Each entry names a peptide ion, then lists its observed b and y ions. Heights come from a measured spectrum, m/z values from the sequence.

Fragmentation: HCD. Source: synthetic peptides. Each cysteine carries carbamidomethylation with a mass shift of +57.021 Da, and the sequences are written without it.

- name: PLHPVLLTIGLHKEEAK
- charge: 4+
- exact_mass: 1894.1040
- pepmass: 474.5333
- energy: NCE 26
        m/z (Th)    Abundance (%)            label
         147.113               14               y1
         211.144                3               b2
         218.150               27               y2
         272.666               37            b5^2+
         329.208               27            b6^2+
         348.203               31               b3
         371.198                7            y6^2+
         375.880                3           y10^3+
         385.750                4            b7^2+
         413.575                3           y11^3+
         436.274                8            b8^2+
         445.256                3               b4
         456.251               33            y8^2+
         476.235                3               y4
         512.793               38            y9^2+
         516.643               40           y14^3+
         516.980               28           b14^3+
         544.324               33               b5
         559.994                7           b15^3+
         563.317              100           y10^2+
         604.330               14               y5
         619.859               77           y11^2+
         657.408               40               b6
         676.401               75           y12^2+
         741.389               11               y6
         770.492                9               b7
         774.461                9           y14^2+
         774.967               10           b14^2+
         871.540                4               b8
         911.495               15               y8

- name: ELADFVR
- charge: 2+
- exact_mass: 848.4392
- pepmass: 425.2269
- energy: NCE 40
        m/z (Th)    Abundance (%)            label
         175.119               73               y1
         243.134                4               b2
         274.187               24               y2
         421.256              100               y3
         536.283               54               y4
         607.320               65               y5
         720.404                4               y6

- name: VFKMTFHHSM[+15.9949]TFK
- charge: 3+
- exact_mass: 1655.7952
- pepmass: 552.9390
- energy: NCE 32
        m/z (Th)    Abundance (%)            label
         147.113               44               y1
         247.144               20               b2
         294.181               19               y2
         383.681               28            y6^2+
         395.229                9               y3
         446.231                4            b7^2+
         452.211               21            y7^2+
         506.280                8               b4
         525.745                9            y8^2+
         542.264                6               y4
         576.269               25            y9^2+
         629.296               30               y5
         641.789               74           y10^2+
         682.318                5           b11^2+
         705.836              100           y11^2+
         754.396                3               b6
         766.355               33               y6
         779.371               43           y12^2+
         891.455               11               b7
         903.414               17               y7
        1050.483                7               y8
        1115.546                3               b9
        1151.530                8               y9
        1282.571                5              y10

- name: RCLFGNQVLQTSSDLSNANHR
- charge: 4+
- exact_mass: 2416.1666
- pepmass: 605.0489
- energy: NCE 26
        m/z (Th)    Abundance (%)            label
         159.073                1            b2^2+
         175.119                4               y1
         306.154                1            y5^2+
         312.178                3               y2
         317.139                2               b2
         317.660                2            b5^2+
         349.670                1            y6^2+
         374.682               11            b6^2+
         406.212                1            y7^2+
         426.221                3               y3
         430.223               10               b3
         438.711               31            b7^2+
         463.726                2            y8^2+
         481.571                5           y13^3+
         488.245               13            b8^2+
         497.258                4               y4
         507.242                7            y9^2+
         544.787                2            b9^2+
         550.758               13           y10^2+
         577.292               20               b4
         601.281               44           y11^2+
         611.301                6               y5
         634.313               13               b5
         659.340                6           b11^2+
         663.324                1           y18^3+
         665.311               33           y12^2+
         698.333               11               y6
         721.853              100           y13^2+
         748.356               14               b6
         748.359               14           b20^3+
         771.387               21           y14^2+
         811.417                6               y7
         835.416                4           y15^2+
         876.414               42               b7
         926.444                4               y8
         975.483               16               b8
        1013.476                4               y9
        1088.567                3               b9
        1100.508                6              y10
        1201.556               10              y11

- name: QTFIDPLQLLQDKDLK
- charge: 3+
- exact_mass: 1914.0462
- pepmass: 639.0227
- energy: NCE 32
        m/z (Th)    Abundance (%)            label
         147.113               26               y1
         230.114               15               b2
         252.163                1            y4^2+
         260.197               71               y2
         373.706                1            y6^2+
         375.224                9               y3
         377.182                6               b3
         430.248                5            y7^2+
         486.790                4            y8^2+
         490.266                2               b4
         503.319               15               y4
         550.819                9            y9^2+
         605.293                6               b5
         607.361                7           y10^2+
         618.346               15               y5
         655.888              100           y11^2+
         702.346                3               b6
         713.401               63           y12^2+
         746.404               23               y6
         769.943               19           y13^2+
         815.430                3               b7
         843.477               13           y14^2+
         859.488               34               y7
         884.978                1           b15^2+
         894.001                3           y15^2+
         943.488                2               b8
         972.572               29               y8
        1056.572                1               b9
        1100.631               14               y9
        1213.715                3              y10
        1310.768                6              y11
        1425.795                3              y12

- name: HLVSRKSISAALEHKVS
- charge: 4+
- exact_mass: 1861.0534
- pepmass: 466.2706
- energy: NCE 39
        m/z (Th)    Abundance (%)            label
         106.050               34               y1
         205.118                4               y2
         235.640               12            y4^2+
         251.150              100               b2
         297.180                2            b5^2+
         300.161                3            y5^2+
         333.213               30               y3
         336.870                2            b9^3+
         350.219               10               b3
         356.703                5            y6^2+
         360.549                4           b10^3+
         361.227                3            b6^2+
         392.222                3            y7^2+
         404.743                9            b7^2+
         461.285                5            b8^2+
         470.272               32               y4
         504.801               12            b9^2+
         540.320               35           b10^2+
         553.321               13           b15^3+
         575.838               34           b11^2+
         586.344                2           b16^3+
         593.352                2               b5
         599.315               13               y5
         632.380                8           b12^2+
         696.902                6           b13^2+
         712.399                6               y6
         713.412                4           y13^2+
         721.447                2               b6
         783.436                4               y7
         808.479                2               b7
         829.478               21           b15^2+
         921.563                2               b8
        1150.669                2              b11
        1392.796                3              b13

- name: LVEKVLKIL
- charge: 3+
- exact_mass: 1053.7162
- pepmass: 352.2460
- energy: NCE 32
        m/z (Th)    Abundance (%)            label
         132.102               89               y1
         213.160               54               b2
         245.186               59               y2
         293.220                5            y5^2+
         342.202                8               b3
         357.268               30            y6^2+
         373.281              100               y3
         405.776               11            b7^2+
         421.789                8            y7^2+
         470.297               45               b4
         486.365               48               y4
         569.366               51               b5
         585.433               24               y5
         713.528               35               y6
         810.545                6               b7
         842.571               11               y7

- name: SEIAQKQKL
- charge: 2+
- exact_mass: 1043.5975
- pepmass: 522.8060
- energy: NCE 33
        m/z (Th)    Abundance (%)            label
         132.102               18               y1
         217.082              100               b2
         260.197               21               y2
         330.166               22               b3
         358.227                7            y6^2+
         388.255                9               y3
         401.203                7               b4
         414.769               22            y7^2+
         479.290                3            y8^2+
         516.350               19               y4
         529.262                3               b5
         644.409               13               y5
         715.446               56               y6
         785.415               11               b7
         828.530               29               y7
         913.510                4               b8

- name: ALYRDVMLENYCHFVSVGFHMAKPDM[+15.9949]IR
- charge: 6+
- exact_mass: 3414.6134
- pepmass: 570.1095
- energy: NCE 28
        m/z (Th)    Abundance (%)            label
         175.119               19               y1
         185.128               35               b2
         288.203                6               y2
         324.163               15            y5^2+
         359.698                6            b6^2+
         372.188               14            y9^3+
         421.211                6           y10^3+
         440.218                8           y11^3+
         473.241                7           y12^3+
         489.249               21            y8^2+
         502.251                8           y13^3+
         535.274               11           y14^3+
         550.265                6               y4
         557.778               31            y9^2+
         603.303                7           b10^2+
         619.320               44               b5
         629.983               20           y16^3+
         631.313               14           y10^2+
         647.318              100               y5
         659.823               44           y11^2+
         683.327               22           y17^3+
         709.358               20           y12^2+
         718.388               96               b6
         737.681               21           y18^3+
         752.874               58           y13^2+
         775.696               45           y19^3+
         802.408               29           y14^2+
         813.717               26           b20^3+
         818.710               41           y20^3+
         846.450               25               y7
         849.429               64               b7
         856.405               16           y21^3+
         857.397               18           b21^3+
         875.942               20           y15^2+
         944.471               13           y16^2+
         977.491               11               y8
        1024.487                7           y17^2+

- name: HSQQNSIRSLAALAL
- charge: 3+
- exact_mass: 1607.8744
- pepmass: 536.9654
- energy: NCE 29
        m/z (Th)    Abundance (%)            label
         132.102               41               y1
         203.139               28               y2
         225.098                4               b2
         519.757                1            b9^2+
         571.381                3               y6
         576.299                5           b10^2+
         611.818               26           b11^2+
         647.337              100           b12^2+
         703.879               48           b13^2+
         739.397               27           b14^2+
        1293.666                2              b12

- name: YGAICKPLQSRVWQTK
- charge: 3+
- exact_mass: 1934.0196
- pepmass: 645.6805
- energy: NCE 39
        m/z (Th)    Abundance (%)            label
         147.113               33               y1
         221.092              100               b2
         248.160               20               y2
         292.129               58               b3
         376.219                3               y3
         562.298                9               y4
         573.325                3            y9^2+
         621.851               29           y10^2+
         685.899               11           y11^2+
         765.914                6           y12^2+
         822.456                4           y13^2+
         886.485                6           y15^2+
         904.500               14               y7
        1032.558               15               y8
        1145.643                9               y9
        1242.695               73              y10
        1370.790                7              y11

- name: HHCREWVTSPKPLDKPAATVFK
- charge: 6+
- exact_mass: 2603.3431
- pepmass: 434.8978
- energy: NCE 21
        m/z (Th)    Abundance (%)            label
         138.066                4            b2^2+
         147.113               26               y1
         197.128                8            y3^2+
         218.082                5            b3^2+
         247.652                7            y4^2+
         275.125                6               b2
         294.181               91               y2
         302.798               16            b6^3+
         360.653                6            b5^2+
         367.216               22            y7^2+
         369.503               15            b8^3+
         393.250               39               y3
         396.233               26           y11^3+
         438.931                6           y12^3+
         453.693              100            b6^2+
         471.282               51           y13^3+
         473.563                5           b11^3+
         494.297               26               y4
         500.292               70           y14^3+
         503.227               57            b7^2+
         533.975               95           y15^3+
         565.334                5               y5
         581.951                8           b14^3+
         593.845               36           y11^2+
         597.267               15            b9^2+
         706.419               14           y13^2+
         709.841                5           b11^2+
         733.424               11               y7